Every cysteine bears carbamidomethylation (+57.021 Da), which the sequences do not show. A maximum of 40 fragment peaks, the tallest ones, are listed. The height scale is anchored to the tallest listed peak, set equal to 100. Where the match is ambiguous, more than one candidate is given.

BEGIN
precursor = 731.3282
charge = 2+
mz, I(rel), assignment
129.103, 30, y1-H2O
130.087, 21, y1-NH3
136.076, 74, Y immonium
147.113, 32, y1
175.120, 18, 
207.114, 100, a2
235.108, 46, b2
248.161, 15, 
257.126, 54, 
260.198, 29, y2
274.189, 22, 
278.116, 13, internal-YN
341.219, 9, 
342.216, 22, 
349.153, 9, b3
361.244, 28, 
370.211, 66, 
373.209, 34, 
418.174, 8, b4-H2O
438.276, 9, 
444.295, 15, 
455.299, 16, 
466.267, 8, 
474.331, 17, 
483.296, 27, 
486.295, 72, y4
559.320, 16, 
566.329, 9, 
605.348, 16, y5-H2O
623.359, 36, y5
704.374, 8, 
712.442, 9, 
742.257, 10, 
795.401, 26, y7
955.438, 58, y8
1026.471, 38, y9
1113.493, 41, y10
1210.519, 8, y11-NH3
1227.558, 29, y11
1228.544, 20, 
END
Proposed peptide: AYNSACGDHPELK
Estimated confidence: confident
Chemical formula: C61H92N18O22S
Precursor error: +4.4 ppm
Intensity explained: 61%
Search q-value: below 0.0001
Species: Arabidopsis thaliana
Neutral mass: 1460.642 Da
Stretches of unproven order: A1-Y2, G7-D8, P10-E11

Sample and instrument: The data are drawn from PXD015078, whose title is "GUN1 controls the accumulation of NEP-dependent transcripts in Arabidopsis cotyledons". Sample species: Arabidopsis thaliana. The peptides come from proteins digested with trypsin. Instrument of acquisition: Q Exactive.